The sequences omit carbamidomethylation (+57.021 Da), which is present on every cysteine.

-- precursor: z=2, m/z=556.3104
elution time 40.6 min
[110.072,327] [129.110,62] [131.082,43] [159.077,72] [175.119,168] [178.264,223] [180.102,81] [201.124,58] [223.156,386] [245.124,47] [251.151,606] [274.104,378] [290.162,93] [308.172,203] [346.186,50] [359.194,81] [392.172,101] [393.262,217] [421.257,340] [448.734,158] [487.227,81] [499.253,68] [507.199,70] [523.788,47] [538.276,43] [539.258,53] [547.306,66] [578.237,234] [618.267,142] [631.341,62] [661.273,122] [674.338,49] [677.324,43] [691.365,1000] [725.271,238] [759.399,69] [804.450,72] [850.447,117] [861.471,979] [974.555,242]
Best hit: HLGIPAGPHGR
Certainty: very high
Other contenders: none close
Modified residues: none
Chemical formula: C49H78N18O12
Matched intensity: 64%
Bond coverage: 5 of 10
Protein's organism: Rhizobium etli
Neutral mass: 1110.606 Da
Fragment matches: 175.119 -> y1, 691.365 -> y7, 346.186 -> y7 2+, 804.450 -> y8, 861.471 -> y9, 974.555 -> y10, 251.151 -> b2, 308.172 -> b3, 421.257 -> b4, 674.338 -> y7-NH3, 290.162 -> b3-H2O, 223.156 -> a2, 393.262 -> a4, 547.306 -> precursor-H2O 2+, 110.072 -> immonium H
Probably mixed in: TGDIM[Oxidation]ADGCR (2+), giving 159.077 -> b2, 274.104 -> b3, 392.172 -> y3, 507.199 -> y4, 578.237 -> y5, 725.271 -> y6

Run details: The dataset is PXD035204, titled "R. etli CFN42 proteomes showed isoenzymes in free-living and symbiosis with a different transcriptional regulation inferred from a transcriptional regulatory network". Sampled organism(s): Rhizobium etli CFN 42. Sample conditions: strain: CFN42; material: free-living cells; setting: free-living culture; time: 6 h growth; medium: minimal medium with ammonium chloride and succinate. Protein cleavage by trypsin. Instrument used: LTQ. Fragmentation used: HCD.